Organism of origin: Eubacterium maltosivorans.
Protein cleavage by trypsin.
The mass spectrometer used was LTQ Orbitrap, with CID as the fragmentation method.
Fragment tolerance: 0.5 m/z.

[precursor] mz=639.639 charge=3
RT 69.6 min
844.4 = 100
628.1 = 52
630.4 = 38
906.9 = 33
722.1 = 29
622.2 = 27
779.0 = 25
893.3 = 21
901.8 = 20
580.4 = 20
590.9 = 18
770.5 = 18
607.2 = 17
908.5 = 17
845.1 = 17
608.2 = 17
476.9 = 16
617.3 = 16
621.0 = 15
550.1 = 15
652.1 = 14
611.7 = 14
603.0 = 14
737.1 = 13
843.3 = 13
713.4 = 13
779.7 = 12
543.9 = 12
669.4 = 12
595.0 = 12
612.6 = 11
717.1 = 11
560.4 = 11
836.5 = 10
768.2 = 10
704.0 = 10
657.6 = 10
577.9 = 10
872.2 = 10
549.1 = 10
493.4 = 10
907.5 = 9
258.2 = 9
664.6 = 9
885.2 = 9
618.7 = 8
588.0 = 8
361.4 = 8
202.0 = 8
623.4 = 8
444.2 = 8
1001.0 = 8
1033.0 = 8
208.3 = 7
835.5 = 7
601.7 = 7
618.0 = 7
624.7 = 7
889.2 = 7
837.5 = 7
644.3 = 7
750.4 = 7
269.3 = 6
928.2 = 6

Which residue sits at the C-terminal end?
Lysine (K)

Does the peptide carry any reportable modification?
None.

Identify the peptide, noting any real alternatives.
{"NDMNDLVYKSEEGKFK": 0.99}

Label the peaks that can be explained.
y(8)^2+ 476.9 | y(11)^2+ 664.6 | y(12)^2+ 722.1 | y(13)^2+ 779.0 | y(14)^2+ 844.4 | y(15)^2+ 901.8 | y(15)^3+ 601.7 | b(10)^2+ 590.9 | y(14)-H2O^2+ 835.5 | a(2) 202.0

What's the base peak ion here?
The signal at m/z 844.4 is annotated y(14)^2+: the last 14 residues (MNDLVYKSEEGKFK), charge 2+.

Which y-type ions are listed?
y8, y11, y12, y13, y14 and y15.

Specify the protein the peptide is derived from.
Protein translocase subunit SecA (secA, A0A4P9CCC2), residues 416 to 431.

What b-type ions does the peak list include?
b10.